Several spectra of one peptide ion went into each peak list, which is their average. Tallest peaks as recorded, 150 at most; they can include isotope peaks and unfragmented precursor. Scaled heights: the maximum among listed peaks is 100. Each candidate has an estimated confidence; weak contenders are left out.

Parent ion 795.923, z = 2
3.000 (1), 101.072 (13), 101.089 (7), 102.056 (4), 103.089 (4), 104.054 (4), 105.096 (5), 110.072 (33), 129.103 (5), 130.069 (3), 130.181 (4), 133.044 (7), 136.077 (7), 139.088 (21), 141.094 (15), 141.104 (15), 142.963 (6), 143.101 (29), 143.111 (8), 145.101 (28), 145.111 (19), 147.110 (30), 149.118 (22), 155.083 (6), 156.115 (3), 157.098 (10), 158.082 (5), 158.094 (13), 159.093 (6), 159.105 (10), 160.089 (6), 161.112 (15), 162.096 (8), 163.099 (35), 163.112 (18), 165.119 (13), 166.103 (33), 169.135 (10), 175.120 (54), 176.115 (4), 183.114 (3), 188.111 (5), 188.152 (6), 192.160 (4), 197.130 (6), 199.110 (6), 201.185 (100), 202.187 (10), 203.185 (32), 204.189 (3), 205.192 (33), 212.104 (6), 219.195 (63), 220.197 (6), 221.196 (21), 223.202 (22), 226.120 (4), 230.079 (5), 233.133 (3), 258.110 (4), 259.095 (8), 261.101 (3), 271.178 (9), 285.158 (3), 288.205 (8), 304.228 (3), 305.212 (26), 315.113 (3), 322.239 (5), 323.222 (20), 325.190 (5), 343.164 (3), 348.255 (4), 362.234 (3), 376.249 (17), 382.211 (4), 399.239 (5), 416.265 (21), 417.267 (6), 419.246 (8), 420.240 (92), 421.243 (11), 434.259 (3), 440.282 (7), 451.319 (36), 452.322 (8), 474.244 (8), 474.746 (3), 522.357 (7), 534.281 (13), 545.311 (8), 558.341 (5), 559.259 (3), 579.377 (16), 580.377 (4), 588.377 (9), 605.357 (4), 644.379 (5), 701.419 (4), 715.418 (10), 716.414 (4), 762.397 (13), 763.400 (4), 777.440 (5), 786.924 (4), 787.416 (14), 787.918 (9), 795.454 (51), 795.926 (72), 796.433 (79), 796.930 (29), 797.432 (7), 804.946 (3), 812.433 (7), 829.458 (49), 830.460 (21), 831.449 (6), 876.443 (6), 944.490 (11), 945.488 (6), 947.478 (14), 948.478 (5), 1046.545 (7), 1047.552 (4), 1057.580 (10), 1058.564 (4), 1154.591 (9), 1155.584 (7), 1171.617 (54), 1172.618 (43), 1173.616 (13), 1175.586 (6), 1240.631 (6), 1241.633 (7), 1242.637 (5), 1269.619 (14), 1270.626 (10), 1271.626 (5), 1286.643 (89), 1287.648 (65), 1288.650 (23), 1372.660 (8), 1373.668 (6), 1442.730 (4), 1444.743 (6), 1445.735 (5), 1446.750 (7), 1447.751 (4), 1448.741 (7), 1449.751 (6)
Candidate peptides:
1. (itraq8)-N(deam)NLDNAVEQLR - 0.99
Formula: C59[13C]7H111N20[15N]O24
Calculated mass: 1589.8316 Da
Share of listed intensity explained: 46%
Interpreted peaks:
175.120 y1
288.205 y2
416.265 y3
545.311 y4
644.379 y5
715.418 y6
829.458 y7
944.490 y8
1057.580 y9
1171.617 y10
420.240 b1
534.281 b2
762.397 b4
876.443 b5
947.478 b6
1046.545 b7
1175.586 b8
158.094 y1-NH3
271.178 y2-NH3
399.239 y3-NH3
812.433 y7-NH3
1154.591 y10-NH3
1286.643 b9-NH3
786.924 p-H2O 2+
787.416 p-NH3 2+
795.926 p 2+
285.158 internal-NAV
343.164 internal-NLD
101.072 Q immonium
102.056 E immonium
305.212 tag ion
417.267 y3 iso1
421.243 b1 iso1
716.414 y6 iso1
763.400 b4 iso1
787.918 p-NH3 2+ iso1
796.433 p 2+ iso1
796.930 p 2+ iso2
797.432 p 2+ iso3
830.460 y7 iso1
831.449 y7 iso2
945.488 y8 iso1
948.478 b6 iso1
1047.552 b7 iso1
1155.584 y10-NH3 iso1
1172.618 y10 iso1
1173.616 y10 iso2
1287.648 b9-NH3 iso1
1288.650 b9-NH3 iso2

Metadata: Material from Escherichia coli was analysed. Precursor fragmentation: HCD.